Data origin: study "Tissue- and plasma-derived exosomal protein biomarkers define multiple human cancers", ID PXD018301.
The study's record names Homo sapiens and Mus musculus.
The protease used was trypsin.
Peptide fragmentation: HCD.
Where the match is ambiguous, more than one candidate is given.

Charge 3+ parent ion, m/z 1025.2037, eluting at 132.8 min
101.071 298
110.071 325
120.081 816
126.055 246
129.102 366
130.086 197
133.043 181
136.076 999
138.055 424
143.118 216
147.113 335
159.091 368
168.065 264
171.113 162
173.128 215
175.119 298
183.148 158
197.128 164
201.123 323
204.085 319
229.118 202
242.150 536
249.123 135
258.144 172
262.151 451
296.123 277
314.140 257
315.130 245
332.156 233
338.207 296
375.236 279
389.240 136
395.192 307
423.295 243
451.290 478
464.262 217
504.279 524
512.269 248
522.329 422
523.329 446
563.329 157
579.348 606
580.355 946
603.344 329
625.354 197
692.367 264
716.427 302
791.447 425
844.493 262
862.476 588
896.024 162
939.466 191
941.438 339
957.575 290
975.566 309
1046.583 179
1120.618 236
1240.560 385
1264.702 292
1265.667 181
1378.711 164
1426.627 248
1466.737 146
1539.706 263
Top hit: VVH(+57.02)AVEVALATFNAESNGSYLQLVEISR
Est. probability: 0.40
Other candidates: (+57.02)-VVHAVEVALATFNAESNGSYLQLVEISR (prob. 0.30); other (prob. 0.30)
Too few site-determining ions to place the modification firmly.
Fragment assignments, taking the likeliest candidate: [(101.071, "Q immonium"), (110.071, "H immonium"), (120.081, "F immonium"), (136.076, "Y immonium"), (175.119, "y1"), (262.151, "y2"), (315.130, "internal NAE"), (375.236, "y3"), (464.262, "b4"), (504.279, "y4"), (563.329, "b5"), (603.344, "y5"), (692.367, "b6"), (716.427, "y6"), (791.447, "b7"), (844.493, "y7"), (862.476, "b8"), (957.575, "y8"), (975.566, "b9"), (1046.583, "b10"), (1120.618, "y9"), (1264.702, "y11"), (1378.711, "y12")]